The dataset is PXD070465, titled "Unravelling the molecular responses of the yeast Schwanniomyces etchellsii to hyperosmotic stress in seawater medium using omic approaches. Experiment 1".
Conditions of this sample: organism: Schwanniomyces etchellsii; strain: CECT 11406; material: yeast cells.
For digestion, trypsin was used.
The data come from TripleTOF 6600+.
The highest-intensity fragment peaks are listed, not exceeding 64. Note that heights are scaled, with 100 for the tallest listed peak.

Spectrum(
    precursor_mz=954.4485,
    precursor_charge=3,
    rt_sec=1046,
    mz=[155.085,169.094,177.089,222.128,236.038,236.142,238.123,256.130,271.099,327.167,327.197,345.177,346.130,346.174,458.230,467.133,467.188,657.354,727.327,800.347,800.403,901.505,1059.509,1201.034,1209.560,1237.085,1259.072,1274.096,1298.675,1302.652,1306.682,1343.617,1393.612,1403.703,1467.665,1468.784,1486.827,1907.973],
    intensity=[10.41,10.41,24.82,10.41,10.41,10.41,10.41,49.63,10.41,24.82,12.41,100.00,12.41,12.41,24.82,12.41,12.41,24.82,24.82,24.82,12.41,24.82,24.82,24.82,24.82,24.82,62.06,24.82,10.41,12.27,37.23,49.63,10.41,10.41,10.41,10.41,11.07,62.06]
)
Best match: EANGAVEESTNEVKETGDKAAASEVPASA, 0.60 / something else, 0.40
Ions assigned: {"177.089": "y2", "345.177": "y4", "1274.096": "y26++", "800.347": "b8", "1209.560": "b24++", "1259.072": "b25++", "327.167": "y4-H2O", "1237.085": "y25-NH3++", "1201.034": "b24-NH3++", "256.130": "PAS internal"}